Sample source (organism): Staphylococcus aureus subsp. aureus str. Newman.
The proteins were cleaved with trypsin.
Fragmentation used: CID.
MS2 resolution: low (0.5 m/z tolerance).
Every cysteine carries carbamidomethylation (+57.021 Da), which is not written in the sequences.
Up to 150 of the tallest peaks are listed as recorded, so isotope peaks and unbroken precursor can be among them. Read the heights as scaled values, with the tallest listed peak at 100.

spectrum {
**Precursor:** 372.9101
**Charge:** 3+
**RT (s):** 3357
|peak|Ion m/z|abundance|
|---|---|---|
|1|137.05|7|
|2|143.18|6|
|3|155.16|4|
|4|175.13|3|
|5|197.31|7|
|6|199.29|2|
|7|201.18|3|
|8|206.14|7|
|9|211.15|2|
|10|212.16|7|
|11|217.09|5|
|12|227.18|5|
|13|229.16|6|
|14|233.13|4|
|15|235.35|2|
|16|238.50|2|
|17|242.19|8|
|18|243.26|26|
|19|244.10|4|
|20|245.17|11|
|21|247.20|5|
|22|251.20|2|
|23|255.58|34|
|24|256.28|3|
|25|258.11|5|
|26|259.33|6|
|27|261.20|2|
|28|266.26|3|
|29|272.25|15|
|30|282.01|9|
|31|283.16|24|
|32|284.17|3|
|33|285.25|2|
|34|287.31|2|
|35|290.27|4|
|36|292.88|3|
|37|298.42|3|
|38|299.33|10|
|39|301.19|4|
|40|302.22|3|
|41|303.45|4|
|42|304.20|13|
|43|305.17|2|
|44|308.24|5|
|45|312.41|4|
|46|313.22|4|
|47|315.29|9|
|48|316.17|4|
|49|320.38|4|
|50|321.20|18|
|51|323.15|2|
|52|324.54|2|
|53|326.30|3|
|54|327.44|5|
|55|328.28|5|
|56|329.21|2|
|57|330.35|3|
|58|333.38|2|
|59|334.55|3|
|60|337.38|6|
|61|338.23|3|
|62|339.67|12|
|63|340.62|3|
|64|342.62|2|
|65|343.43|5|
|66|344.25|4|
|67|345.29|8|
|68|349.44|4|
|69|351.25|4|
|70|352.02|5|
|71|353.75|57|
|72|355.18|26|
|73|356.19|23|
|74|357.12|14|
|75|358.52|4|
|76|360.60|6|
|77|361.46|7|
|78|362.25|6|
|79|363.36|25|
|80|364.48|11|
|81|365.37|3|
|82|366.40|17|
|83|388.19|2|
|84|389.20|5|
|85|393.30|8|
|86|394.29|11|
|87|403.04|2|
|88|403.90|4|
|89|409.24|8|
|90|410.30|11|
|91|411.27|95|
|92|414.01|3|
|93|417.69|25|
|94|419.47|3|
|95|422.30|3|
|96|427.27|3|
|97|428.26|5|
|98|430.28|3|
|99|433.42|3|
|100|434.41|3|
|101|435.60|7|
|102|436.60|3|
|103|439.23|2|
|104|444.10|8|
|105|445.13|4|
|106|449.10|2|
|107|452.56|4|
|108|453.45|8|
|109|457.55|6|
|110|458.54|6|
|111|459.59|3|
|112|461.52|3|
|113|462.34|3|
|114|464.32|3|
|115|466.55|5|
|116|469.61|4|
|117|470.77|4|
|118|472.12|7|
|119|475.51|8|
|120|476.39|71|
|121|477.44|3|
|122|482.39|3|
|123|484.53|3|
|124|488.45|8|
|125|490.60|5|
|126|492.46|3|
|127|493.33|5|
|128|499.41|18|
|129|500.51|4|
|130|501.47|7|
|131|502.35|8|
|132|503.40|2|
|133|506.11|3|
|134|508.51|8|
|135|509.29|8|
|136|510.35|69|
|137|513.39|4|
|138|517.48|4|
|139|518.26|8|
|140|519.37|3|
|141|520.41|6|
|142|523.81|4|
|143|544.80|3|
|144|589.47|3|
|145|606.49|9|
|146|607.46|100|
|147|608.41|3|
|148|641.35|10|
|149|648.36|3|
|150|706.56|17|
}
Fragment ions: 155.16 [y1 +K(+8)] | 212.16 [y2 +G] | 283.16 [y3 +A] | 411.27 [y4 +Q] | 510.35 [y5 +V] | 255.58 [y5(2+)] | 641.35 [y6 +M] | 321.20 [y6(2+)] | 363.36 [b3 +K(+8)IL] | 476.39 [b4 +L] | 607.46 [b5 +M] | 304.20 [b5(2+)] | 706.56 [b6 +V] | 353.75 [b6(2+)] | 417.69 [b7(2+) +Q] | 393.30 [y4-H2O] | 394.29 [y4-NH3] | 477.44 [b4+i] | 608.41 [b5+i]
Leading candidate: K(+8)ILLMVQAGK(+8)
Certainty: secure
Mods: a heavy SILAC label on K1 and a heavy SILAC label on K10 | Chemical formula: C38[13C]12H93N9[15N]4O12S | Monoisotopic mass: 1115.7071 Da | Mass error: +1.2 ppm | Matched intensity: 46% | Bond coverage: 7 of 9 | Order not shown by the fragments: K1-L3